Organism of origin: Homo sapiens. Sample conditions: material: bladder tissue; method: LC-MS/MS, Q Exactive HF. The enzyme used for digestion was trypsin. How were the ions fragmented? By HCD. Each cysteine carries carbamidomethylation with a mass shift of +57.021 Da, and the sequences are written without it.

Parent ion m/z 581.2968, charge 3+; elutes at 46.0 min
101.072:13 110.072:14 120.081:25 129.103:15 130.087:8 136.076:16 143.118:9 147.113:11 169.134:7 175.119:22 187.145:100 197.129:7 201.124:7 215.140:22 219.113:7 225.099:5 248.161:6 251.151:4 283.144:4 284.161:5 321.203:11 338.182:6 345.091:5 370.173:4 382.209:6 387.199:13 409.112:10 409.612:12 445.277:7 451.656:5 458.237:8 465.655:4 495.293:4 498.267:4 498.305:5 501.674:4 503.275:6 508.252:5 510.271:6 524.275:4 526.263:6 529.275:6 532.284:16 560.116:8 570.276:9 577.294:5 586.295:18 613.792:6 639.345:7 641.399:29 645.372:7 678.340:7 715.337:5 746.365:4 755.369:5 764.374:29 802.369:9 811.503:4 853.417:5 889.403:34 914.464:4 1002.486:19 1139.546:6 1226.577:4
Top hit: TLSTLSHLSSEGAAPDR
Assignment confidence: confident, 99%
PTMs: none | Molecular formula: C72H120N22O28 | Calculated mass: 1740.8642 Da | Matched intensity: 55% | Backbone bonds with an ion: 12 of 16 | Protein: Ubiquitin carboxyl-terminal hydrolase 31 (USP31, Q70CQ4) | Species: Homo sapiens | Observed mass: 1740.869 Da | Order not fixed by the main ion series: T1-L2, S3-L5, P15-D16
Identified fragments:
110.072,imm(H)
175.119,y1
187.145,a2
197.129,b2-H2O
201.124,LS internal
215.140,b2
225.099,SH internal
251.151,HL internal
284.161,b3-H2O
338.182,LSH internal
370.173,y3-NH3
387.199,y3
458.237,y4
529.275,y5
570.276,y11++
586.295,y6
613.792,y12++
678.340,b14++
715.337,y7
755.369,y15-H2O++
764.374,y15++
802.369,y8
889.403,y9
1002.486,y10
1139.546,y11
1226.577,y12